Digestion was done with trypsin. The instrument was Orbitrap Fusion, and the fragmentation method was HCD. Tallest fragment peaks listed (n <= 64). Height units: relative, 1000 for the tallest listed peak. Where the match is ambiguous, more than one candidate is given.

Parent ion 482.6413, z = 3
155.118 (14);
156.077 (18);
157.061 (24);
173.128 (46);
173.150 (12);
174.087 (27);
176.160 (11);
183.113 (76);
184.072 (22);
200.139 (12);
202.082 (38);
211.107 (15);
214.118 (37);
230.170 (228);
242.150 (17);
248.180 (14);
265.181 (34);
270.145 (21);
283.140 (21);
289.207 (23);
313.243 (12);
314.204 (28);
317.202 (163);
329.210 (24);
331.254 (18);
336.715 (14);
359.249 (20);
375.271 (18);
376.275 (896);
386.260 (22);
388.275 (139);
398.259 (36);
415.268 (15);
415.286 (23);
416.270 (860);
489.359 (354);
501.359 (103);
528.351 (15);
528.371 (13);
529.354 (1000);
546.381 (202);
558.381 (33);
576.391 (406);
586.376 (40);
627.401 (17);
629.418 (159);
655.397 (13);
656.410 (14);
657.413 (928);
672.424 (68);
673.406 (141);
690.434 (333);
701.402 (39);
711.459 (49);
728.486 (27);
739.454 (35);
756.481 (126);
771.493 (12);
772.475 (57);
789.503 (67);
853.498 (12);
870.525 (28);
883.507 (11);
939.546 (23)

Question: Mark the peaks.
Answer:
y1+: 376.28
y2+: 489.36
y3+: 576.39
y4+: 690.43
y5+: 789.50
b1+: 317.20
b2+: 416.27
b3+: 529.35
b4+: 657.41
b5+: 756.48
b6+: 870.53
y1-NH3+: 359.25
y3-H2O+: 558.38
y4-H2O+: 672.42
y4-NH3+: 673.41
y4-H2O++: 336.72
y5-H2O+: 771.49
y5-NH3+: 772.48
b2-H2O+: 398.26
b5-NH3+: 739.45
b6-NH3+: 853.50
b7-H2O+: 939.55
a1+: 289.21
a2+: 388.28
a3+: 501.36
a4+: 629.42
a5+: 728.49
int NS-CO: 174.09
int NS-H2O: 184.07
int NS: 202.08
int VN: 214.12
int LQ: 242.15
tag ion: 230.17

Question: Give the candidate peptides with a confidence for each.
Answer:
* (+229.16)-SVLQVNSLK(+229.16): 0.99

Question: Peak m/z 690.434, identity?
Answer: m/z 690.434 is y4+: the last 4 residues (NSLK), charge 1+.

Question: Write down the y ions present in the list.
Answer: y1, y2, y3, y4 and y5.